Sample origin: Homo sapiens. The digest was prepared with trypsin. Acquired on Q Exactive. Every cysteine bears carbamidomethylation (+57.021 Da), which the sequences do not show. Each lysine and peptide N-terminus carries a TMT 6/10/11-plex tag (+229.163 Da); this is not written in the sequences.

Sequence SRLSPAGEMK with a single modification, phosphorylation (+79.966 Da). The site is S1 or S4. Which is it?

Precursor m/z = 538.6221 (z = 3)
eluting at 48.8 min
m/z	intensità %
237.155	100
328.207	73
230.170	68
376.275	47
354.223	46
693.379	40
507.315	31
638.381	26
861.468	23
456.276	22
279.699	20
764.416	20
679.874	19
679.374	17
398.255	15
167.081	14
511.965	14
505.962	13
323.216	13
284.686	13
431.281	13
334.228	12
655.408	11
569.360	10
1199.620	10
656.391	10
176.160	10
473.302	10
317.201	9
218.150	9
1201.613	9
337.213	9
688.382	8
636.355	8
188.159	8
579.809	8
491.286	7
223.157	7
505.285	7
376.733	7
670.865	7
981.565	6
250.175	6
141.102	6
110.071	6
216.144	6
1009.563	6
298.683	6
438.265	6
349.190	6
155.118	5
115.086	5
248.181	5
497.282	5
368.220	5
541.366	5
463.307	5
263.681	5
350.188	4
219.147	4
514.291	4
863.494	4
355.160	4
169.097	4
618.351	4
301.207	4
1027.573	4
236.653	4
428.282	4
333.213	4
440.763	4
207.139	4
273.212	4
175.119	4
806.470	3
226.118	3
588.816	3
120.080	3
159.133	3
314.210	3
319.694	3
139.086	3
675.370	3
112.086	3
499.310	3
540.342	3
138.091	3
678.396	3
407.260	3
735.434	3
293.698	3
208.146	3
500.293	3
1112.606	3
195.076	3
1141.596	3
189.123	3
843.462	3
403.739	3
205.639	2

Site assignment: S4 (SRLS[Phospho]PAGEMK). Supporting ion data: b2²⁺ at 237.155, b1 at 317.201 and b2 at 473.302. Fit: S4, not S1.

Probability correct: 99%
Peak assignments:
237.155 → b2²⁺
328.207 → b4-H3PO4²⁺
230.170 → tag ion
376.275 → y1
693.379 → y4
507.315 → y2
861.468 → y6
456.276 → b2-NH3
764.416 → y5
505.962 → prec-H3PO4³⁺
655.408 → b4-H3PO4
569.360 → b3-NH3
473.302 → b2
317.201 → b1
636.355 → y3
505.285 → b8-H3PO4²⁺
376.733 → b5-H3PO4²⁺
141.102 → internal PA-CO
1009.563 → b8-H3PO4
355.160 → internal PAGE
169.097 → internal PA
618.351 → y3-H2O
440.763 → b7-H3PO4²⁺
226.118 → internal PAG
675.370 → y4-H2O
112.086 → R-NH3 immonium
293.698 → b3²⁺
843.462 → y6-H2O